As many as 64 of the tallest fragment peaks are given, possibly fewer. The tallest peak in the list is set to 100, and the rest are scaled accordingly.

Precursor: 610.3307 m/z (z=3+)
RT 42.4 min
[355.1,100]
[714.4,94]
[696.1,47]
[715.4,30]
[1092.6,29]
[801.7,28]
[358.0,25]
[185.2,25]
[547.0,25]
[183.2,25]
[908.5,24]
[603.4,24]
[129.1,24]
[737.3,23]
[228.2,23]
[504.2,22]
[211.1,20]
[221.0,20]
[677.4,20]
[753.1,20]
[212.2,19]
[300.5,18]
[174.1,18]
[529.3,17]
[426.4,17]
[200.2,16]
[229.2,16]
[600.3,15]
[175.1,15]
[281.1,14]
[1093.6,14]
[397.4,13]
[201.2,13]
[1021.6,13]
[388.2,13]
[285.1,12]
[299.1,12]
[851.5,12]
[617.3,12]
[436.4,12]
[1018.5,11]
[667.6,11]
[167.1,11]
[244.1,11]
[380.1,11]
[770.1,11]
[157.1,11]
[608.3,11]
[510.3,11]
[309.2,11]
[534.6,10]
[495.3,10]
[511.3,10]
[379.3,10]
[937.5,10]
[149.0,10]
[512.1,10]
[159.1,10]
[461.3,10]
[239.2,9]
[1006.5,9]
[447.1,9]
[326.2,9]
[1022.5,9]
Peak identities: y1 at 175.1, a2 at 200.2, b2-NH3 at 211.1, b2 at 228.2, y7^2 at 309.2, y9^2 or y14^3 at 426.4, y5 at 447.1, b10^2 at 461.3, y6 at 504.2, y12^2 at 547.0, y7-NH3 at 600.3, y13^2 at 603.4, y7 at 617.3, y15^2 at 667.6, y16^2 at 696.1, y8 at 714.4, y8 isotope at 715.4, b8 at 737.3, y17^2 at 753.1, y18^2 at 801.7, y9 at 851.5, y10 at 908.5, y11 at 1021.6, y11 isotope at 1022.5, y12 at 1092.6, y12 isotope at 1093.6
Suggested sequence: LNPNGGAIALGHPLGGSGAR
Probability correct: 99%
Modified residues: none | Formula: C78H129N27O24 | Monoisotopic mass: 1827.9704 Da | Precursor error: -0.1 ppm | Matched intensity: 48% | Bonds covered: 14 of 19 | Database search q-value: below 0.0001 | Protein's organism: Mycolicibacterium smegmatis | Observed mass: 1827.970 Da | Residues the ladder does not order: L1-N2, G6-A7, G16-A19

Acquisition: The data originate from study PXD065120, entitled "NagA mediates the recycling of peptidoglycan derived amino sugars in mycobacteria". Species: Mycolicibacterium smegmatis. The sample: material: whole cells; medium: Middlebrook 7H9; time: mid-exponential phase (OD600 0.8); genotype: nagA deletion mutant. Protein digestion was performed with trypsin. Instrument | Orbitrap Fusion. Fragment masses are of low resolution, good to about 0.5 m/z.